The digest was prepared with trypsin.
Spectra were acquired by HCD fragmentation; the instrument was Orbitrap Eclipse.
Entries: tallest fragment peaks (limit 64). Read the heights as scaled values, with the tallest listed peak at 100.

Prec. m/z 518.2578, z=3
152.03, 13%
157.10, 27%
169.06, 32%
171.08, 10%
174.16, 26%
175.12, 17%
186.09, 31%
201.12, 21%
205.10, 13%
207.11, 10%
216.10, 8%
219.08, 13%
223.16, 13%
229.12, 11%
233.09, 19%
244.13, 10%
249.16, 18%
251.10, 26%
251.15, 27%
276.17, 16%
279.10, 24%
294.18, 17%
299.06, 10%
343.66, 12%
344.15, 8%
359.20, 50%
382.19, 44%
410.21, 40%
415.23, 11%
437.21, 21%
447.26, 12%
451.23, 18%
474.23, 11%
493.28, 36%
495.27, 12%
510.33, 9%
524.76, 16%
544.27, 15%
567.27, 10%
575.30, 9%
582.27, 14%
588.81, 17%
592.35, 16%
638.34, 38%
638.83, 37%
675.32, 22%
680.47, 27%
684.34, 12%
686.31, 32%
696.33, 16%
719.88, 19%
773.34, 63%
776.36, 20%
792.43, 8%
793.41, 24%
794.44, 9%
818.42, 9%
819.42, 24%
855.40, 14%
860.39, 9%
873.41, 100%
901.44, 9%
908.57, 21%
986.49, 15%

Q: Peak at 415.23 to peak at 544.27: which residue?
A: That is a gap of 129.04, so it matches glutamate (E) (residue mass 129.04).

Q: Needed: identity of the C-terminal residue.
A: It is lysine (K).

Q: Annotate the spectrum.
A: 415.23 y_4, 544.27 y_5, 675.32 y_6, 776.36 y_7, 873.41 y_8, 437.21 y_8++, 986.49 y_9, 684.34 y_12++, 186.09 b_2, 567.27 b_5, 855.40 y_8-H2O, 169.06 b_2-NH3, 382.19 MLH internal

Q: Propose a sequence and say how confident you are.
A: GQMLHIPTMENGPK
P(correct): 99%
Probably mixed in: YDLDFKSPDDPSR, 3+, precursor 518.91. Ions: 175.12 y_1, 279.10 b_2, 359.20 y_3, 474.23 y_4, 686.31 y_6, 773.34 y_7, 901.44 y_8